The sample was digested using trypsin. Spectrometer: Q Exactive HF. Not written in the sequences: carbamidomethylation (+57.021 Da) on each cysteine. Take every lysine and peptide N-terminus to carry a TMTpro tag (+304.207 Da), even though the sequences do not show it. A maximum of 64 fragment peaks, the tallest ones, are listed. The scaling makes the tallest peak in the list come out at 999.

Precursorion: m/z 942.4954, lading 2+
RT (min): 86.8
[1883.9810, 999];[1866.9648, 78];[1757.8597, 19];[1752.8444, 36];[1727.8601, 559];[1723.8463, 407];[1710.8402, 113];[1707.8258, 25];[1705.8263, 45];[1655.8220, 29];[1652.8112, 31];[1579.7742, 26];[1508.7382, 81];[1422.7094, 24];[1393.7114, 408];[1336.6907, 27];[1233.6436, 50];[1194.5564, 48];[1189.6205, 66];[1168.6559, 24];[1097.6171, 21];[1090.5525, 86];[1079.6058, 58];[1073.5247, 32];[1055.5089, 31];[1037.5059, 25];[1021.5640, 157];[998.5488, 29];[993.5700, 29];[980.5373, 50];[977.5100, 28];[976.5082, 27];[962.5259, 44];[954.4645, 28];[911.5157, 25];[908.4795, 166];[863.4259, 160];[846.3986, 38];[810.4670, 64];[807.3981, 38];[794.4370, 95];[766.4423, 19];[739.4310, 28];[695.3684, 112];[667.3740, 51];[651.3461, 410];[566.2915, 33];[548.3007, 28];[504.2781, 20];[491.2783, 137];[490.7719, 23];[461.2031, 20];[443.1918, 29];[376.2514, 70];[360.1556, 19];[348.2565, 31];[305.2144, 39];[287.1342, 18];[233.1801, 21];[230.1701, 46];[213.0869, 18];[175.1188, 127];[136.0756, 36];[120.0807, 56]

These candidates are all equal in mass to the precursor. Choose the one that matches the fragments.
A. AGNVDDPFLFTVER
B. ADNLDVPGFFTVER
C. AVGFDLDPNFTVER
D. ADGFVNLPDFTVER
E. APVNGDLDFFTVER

Selected: D, ADGFVNLPDFTVER.

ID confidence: confident, 99%
Annotation:
- y1, 175.12
- y4, 504.28
- y5, 651.35
- y7, 863.43
- y8, 976.51
- y9, 1090.55
- y10, 1189.62
- y11, 1336.69
- y12, 1393.71
- y13, 1508.74
- b1, 376.25
- b2, 491.28
- b3, 548.30
- b4, 695.37
- b5, 794.44
- b6, 908.48
- b7, 1021.56
- b9, 1233.64
- y2-NH3, 287.13
- y7-NH3, 846.40
- y9-NH3, 1073.52
- a1, 348.26
- a4, 667.37
- a5, 766.44
- a7, 993.57
- precursor, 1883.98
- internal PD, 213.09
- internal PDF, 360.16
- internal PDFT, 461.20
- immonium F, 120.08
- tag ion, 305.21
- y8 13C, 977.51